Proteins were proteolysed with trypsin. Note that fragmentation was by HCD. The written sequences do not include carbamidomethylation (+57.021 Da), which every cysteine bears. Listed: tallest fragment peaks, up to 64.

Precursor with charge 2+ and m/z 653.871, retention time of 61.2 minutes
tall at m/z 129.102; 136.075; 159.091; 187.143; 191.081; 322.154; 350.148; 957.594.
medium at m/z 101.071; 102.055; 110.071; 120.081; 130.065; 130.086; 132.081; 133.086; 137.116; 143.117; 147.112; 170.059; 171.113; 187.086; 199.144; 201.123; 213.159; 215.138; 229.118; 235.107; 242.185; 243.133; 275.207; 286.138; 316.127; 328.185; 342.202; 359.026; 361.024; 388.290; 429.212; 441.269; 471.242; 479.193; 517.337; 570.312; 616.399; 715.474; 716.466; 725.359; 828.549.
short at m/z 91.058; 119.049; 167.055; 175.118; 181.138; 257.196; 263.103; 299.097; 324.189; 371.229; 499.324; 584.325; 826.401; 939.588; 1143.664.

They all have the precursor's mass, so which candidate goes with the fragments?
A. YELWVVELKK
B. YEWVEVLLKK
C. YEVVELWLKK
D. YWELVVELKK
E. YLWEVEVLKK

Answer: D

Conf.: 99%
Explained peaks:
immonium E 102.055
y1-18 129.102
y1-17 130.086
immonium Y 136.075
y1 147.112
immonium W 159.091
VV internal 199.144
VE-28 internal 201.123
LV internal 213.159
EL-28 internal 215.138
VE internal 229.118
LK internal 242.185
EL internal 243.133
y2-18 257.196
y2 275.207
WE internal 316.127
a2 322.154
ELV-18 internal 324.189
VVE internal 328.185
ELV internal 342.202
b2 350.148
ELK internal 371.229
y3 388.290
WEL internal 429.212
ELVV internal 441.269
b3 479.193
y4-18 499.324
y4 517.337
y5 616.399
y6 715.474
y7 828.549
y8-18 939.588
y8 957.594
y9 1143.664